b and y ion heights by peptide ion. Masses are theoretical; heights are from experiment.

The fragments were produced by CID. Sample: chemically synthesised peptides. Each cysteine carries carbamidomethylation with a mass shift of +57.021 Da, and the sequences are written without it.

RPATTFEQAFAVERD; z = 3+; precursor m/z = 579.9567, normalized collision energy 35
290.146 7 y2
368.685 13 y6++
402.206 7 b7++
404.203 4 y7++
419.188 29 y3
466.235 16 b8++
468.233 6 y8++
501.754 100 b9++
518.257 46 y4
527.294 4 b5
532.754 3 y9++
589.294 40 y5
610.807 54 b11++
660.341 50 b12++
674.362 6 b6
724.862 20 b13++
736.362 39 y6
803.405 41 b7
807.400 10 y7
931.463 4 b8
935.458 1 y8
1002.500 9 b9

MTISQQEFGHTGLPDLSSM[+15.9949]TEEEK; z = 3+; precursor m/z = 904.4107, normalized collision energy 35
276.155 2 y2
346.180 1 b3
405.198 4 y3
433.212 3 b4
534.241 4 y4
535.240 2 y9++
561.270 4 b5
580.264 1 b10++
630.788 3 b11++
635.288 9 y5
641.279 100 y11++
659.298 13 b12++
689.329 4 b6
697.821 10 y12++
715.840 36 b13++
726.332 5 y13++
764.367 4 b14++
776.856 6 y14++
782.324 9 y6
818.371 6 b7
821.880 10 b15++
845.385 8 y15++
869.356 35 y7
873.896 20 y16++
878.422 13 b16++
921.938 6 b17++
947.430 28 y17++
956.388 40 y8
965.440 5 b8
1011.952 24 y18++
1022.461 2 b9
1038.972 6 b19++
1069.472 16 y9
1075.981 23 y19++
1089.496 5 b20++
1140.010 14 y20++
1154.017 4 b21++
1159.520 4 b10
1183.526 96 y21++
1184.499 30 y10
1218.538 10 b22++
1240.068 49 y22++
1260.568 3 b11
1281.552 97 y11
1283.060 56 b23++
1290.592 12 y23++
1317.589 5 b12
1394.635 3 y12
1430.673 67 b13
1451.657 3 y13
1552.705 2 y14

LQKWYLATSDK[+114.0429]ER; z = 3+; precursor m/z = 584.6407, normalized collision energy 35
175.119 5 y1
185.626 2 b3++
242.150 29 b2
273.653 4 y3++
278.666 1 b4++
304.162 20 y2
331.167 4 y4++
360.197 2 b5++
370.245 6 b3
374.683 26 y5++
416.739 30 b6++
425.207 66 y6++
452.258 31 b7++
460.725 22 y7++
502.782 12 b8++
517.267 15 y8++
546.299 95 y3
556.324 15 b4
598.799 5 y9++
603.811 7 b10++
661.326 65 y4
691.839 22 y10++
719.388 20 b5
724.880 24 b11++
748.358 100 y5
755.886 93 y11++
789.402 15 b12++
819.915 21 y12++
832.472 32 b6
849.406 68 y6
903.509 33 b7
920.443 30 y7
1004.556 7 b8
1033.527 3 y8
1206.615 2 b10

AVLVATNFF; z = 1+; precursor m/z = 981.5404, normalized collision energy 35
383.265 2 b4
427.198 1 y3
454.302 7 b5
528.245 5 y4
555.350 9 b6
599.282 10 y5
669.393 12 b7
698.351 17 y6
811.435 10 y7
816.461 100 b8